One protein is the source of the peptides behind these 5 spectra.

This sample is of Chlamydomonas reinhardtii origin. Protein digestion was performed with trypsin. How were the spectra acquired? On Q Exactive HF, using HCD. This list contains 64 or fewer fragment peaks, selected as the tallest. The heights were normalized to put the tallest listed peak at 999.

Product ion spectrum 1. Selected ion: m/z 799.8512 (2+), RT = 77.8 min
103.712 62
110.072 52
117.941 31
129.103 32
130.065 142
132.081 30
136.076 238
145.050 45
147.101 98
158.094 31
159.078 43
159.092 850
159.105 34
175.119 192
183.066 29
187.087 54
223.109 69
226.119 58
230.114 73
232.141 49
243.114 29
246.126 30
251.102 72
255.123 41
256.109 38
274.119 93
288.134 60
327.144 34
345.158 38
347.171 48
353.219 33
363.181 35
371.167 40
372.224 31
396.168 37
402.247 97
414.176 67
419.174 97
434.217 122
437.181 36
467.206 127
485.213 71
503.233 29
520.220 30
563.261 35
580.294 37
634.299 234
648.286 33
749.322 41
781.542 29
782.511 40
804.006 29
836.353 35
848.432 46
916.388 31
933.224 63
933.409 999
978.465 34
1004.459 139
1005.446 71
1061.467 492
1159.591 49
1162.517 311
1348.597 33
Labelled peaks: 136.076 [immonium Y] | 158.094 [y1-NH3] | 159.078 [internal-TG] | 159.092 [immonium W] | 175.119 [y1] | 223.109 [a2] | 226.119 [internal-GAP] | 230.114 [internal-TGA] | 232.141 [y2] | 251.102 [b2] | 256.109 [internal-SW-H2O] | 274.119 [internal-SW] | 288.134 [internal-WT] | 327.144 [internal-WTG-H2O] | 345.158 [internal-WTG] | 363.181 [y3] | 419.174 [b3-H2O] | 434.217 [y4] | 437.181 [b3] | 467.206 [y9^2] | 520.220 [b4-H2O] | 563.261 [y5] | 634.299 [y6] | 749.322 [y7] | 836.353 [y8] | 916.388 [y9-NH3] | 933.409 [y9] | 1061.467 [y11] | 1162.517 [y12] | 1348.597 [y13]
Putative peptide: YSWTGAPSDAEAMGR
Confidence: near certain, 99%
Other contenders: -

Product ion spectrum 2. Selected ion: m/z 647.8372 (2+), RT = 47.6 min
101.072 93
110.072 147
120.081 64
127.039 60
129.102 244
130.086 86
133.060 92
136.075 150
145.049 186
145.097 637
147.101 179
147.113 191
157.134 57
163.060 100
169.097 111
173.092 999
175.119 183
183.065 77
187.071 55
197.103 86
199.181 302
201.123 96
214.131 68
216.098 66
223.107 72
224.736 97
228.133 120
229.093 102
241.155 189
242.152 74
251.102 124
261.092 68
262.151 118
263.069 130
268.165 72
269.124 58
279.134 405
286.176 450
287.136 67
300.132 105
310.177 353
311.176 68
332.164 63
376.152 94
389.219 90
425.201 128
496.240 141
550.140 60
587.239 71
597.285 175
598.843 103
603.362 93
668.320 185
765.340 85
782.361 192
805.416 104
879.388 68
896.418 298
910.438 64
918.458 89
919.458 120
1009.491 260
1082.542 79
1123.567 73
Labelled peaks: 129.102 [y1-H2O] | 130.086 [y1-NH3] | 136.075 [immonium Y] | 145.097 [a2] | 147.113 [y1] | 173.092 [b2] | 187.071 [internal-AD] | 228.133 [internal-LN] | 229.093 [internal-NN] | 268.165 [b3-H2O] | 269.124 [internal-NAT-H2O] | 286.176 [b3] | 287.136 [internal-NAT] | 300.132 [internal-NNA] | 310.177 [y2] | 425.201 [y3] | 496.240 [y4] | 597.285 [y5] | 668.320 [y6] | 765.340 [y7-NH3] | 782.361 [y7] | 879.388 [y8-NH3] | 896.418 [y8] | 1009.491 [y9]
Putative peptide: TALLNNATADYK
Confidence: near certain, 99%
Other contenders: -

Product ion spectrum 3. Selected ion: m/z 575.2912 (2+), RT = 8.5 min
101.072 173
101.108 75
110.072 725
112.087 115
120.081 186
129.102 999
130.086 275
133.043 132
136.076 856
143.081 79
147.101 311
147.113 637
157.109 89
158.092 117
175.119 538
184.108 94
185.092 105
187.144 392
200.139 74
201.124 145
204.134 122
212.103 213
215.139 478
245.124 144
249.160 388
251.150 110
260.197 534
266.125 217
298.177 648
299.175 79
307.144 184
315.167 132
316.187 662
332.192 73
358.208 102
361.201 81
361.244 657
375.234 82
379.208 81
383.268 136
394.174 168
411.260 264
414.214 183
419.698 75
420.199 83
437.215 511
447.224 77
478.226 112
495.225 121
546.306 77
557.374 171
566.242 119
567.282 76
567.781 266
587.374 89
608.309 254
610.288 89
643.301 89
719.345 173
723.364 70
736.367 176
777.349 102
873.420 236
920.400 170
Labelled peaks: 101.072 [immonium Q] | 101.108 [immonium K] | 110.072 [immonium H] | 129.102 [y1-H2O] | 130.086 [y1-NH3] | 133.043 [immonium C(cam)] | 136.076 [immonium Y] | 147.113 [y1] | 249.160 [a2] | 307.144 [y2] | 379.208 [internal-IHQ] | 394.174 [y3] | 414.214 [b3] | 437.215 [y7^2] | 495.225 [y4] | 608.309 [y5] | 719.345 [y6-NH3] | 736.367 [y6] | 873.420 [y7]
Putative peptide: YIHQLTSC[Carbamidomethyl]K
Confidence: near certain, 99%
Other contenders: -

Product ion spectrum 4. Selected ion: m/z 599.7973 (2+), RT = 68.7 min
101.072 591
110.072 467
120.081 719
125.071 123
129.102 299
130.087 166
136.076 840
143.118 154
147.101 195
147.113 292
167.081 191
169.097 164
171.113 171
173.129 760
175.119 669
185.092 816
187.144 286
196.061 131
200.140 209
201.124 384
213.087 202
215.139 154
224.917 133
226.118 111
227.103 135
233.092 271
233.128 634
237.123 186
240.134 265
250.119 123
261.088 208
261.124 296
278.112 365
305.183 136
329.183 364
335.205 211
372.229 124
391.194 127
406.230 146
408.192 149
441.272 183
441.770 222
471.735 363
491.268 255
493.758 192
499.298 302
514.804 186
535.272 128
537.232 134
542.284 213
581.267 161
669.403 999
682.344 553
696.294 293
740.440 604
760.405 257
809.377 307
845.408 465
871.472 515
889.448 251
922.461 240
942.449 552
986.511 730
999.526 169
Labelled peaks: 120.081 [immonium F] | 175.119 [y1] | 185.092 [a2] | 213.087 [b2] | 493.758 [y8^2] | 499.298 [y4] | 542.284 [y9^2] | 760.405 [y6] | 889.448 [y7] | 986.511 [y8]
Putative peptide: DPPENFPNIR
Confidence: near certain, 99%
Other contenders: -

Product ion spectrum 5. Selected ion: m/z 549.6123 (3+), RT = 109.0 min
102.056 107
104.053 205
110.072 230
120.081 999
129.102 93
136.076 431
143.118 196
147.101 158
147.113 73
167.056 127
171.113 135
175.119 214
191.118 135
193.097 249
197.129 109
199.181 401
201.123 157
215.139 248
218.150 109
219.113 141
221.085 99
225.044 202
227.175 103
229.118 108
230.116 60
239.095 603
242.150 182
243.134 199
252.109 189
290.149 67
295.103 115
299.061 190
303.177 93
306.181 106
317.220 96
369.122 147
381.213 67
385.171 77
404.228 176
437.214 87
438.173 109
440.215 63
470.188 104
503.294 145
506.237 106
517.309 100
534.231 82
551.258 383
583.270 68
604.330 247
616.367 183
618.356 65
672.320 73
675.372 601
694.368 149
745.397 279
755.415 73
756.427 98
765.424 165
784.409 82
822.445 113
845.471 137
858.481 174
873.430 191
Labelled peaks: 102.056 [immonium E] | 120.081 [immonium F] | 136.076 [immonium Y] | 175.119 [y1] | 191.118 [a2] | 219.113 [b2] | 290.149 [b3] | 303.177 [y2] | 404.228 [y3] | 517.309 [y4] | 618.356 [y5] | 675.372 [y6] | 822.445 [y7]
Putative peptide: FAAATEYAFGTITQR
Confidence: near certain, 99%
Other contenders: -

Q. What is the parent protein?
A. 1,3-beta-glucan synthase (CHLRE_13g574900v5, A0A2K3CZX6).